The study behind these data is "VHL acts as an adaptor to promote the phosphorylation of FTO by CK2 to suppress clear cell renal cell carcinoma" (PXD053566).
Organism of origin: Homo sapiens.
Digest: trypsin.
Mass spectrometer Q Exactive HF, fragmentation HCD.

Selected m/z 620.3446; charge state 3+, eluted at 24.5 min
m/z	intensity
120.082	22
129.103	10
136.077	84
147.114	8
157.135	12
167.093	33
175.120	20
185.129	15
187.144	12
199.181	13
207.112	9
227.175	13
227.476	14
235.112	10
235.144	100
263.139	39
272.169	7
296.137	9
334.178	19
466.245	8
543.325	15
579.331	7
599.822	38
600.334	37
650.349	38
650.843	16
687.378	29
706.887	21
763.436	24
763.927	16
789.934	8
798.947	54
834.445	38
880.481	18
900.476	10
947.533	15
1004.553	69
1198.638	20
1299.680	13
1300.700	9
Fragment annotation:
ion	m/z
y1	175.12
y5	543.33
y5++	272.17
y7	687.38
y8	834.45
y9	947.53
y10	1004.55
y11	1198.64
y11++	599.82
y12	1299.68
y12++	650.35
y13++	706.89
y14++	763.44
y15++	798.95
y16++	880.48
b2	263.14
b3	334.18
y15-H2O++	789.93
a2	235.14
int(AI-CO)	157.14
int(AI)	185.13
int(IL-CO)	199.18
int(IL)	227.18
int(TH[Carbamidomethyl])	296.14
int(LTH[Carbamidomethyl]G)	466.25
Imm-F	120.08
Imm-Y	136.08
Potential peptides:
1) VYAILTH[Carbamidomethyl]GIFSGPAISR (prob. 90%)
Mods: carbamidomethylation on H7
Calculated mass: 1858.0101 Da
Precursor mass error: +1.0 ppm
Matched intensity: 80%
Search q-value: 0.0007
Observed mass: 1858.012 Da
Order taken from the database: S11-G12, P13-S16